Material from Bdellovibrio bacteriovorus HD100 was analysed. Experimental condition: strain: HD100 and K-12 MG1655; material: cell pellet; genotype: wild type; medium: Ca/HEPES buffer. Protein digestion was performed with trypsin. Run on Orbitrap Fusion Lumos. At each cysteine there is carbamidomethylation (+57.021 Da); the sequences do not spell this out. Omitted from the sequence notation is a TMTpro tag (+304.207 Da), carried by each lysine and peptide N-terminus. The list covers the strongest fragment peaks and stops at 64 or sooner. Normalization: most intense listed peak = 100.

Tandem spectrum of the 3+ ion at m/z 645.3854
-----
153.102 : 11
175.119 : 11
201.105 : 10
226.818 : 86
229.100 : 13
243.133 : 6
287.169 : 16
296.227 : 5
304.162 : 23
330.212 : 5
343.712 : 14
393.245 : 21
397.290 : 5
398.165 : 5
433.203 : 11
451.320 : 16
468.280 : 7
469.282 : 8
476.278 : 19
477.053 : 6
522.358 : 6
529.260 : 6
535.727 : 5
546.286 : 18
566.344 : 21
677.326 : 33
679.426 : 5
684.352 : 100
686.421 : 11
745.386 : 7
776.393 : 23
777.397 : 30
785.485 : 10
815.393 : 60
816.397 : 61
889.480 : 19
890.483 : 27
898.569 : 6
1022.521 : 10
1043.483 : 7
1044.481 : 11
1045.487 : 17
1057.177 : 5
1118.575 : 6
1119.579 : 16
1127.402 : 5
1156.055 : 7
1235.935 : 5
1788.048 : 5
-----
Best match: GNPLVLLDEIDK
How sure: highly likely
Could also be: none
Modifications: only the fixed ones
Theoretical neutral mass: 1933.1381 Da
Error: -1.9 ppm
Intensity explained: 11%
Backbone bonds with an ion: 7 of 11
Protein match: Lon protease (lon, Q6MH16)
Species: Bdellovibrio bacteriovorus
Neutral mass: 1933.134 Da
Order not fixed by the main ion series: G1-N2, P3-L4, L7-E9
Fragment annotation: y1 (451.320) | y2 (566.344) | y3 (679.426) | b2 (476.278) | b4 (686.421) | b5 (785.485) | b6 (898.569)
Further peaks fit a co-eluting peptide: YTDMPMLVMLEER (3+), giving y1 (175.119) | y2 (304.162) | y3 (433.203) | y4 (546.286) | y5 (677.326) | b3 (684.352) | y6 (776.393) | b4 (815.393) | y7 (889.480) | b6 (1043.483)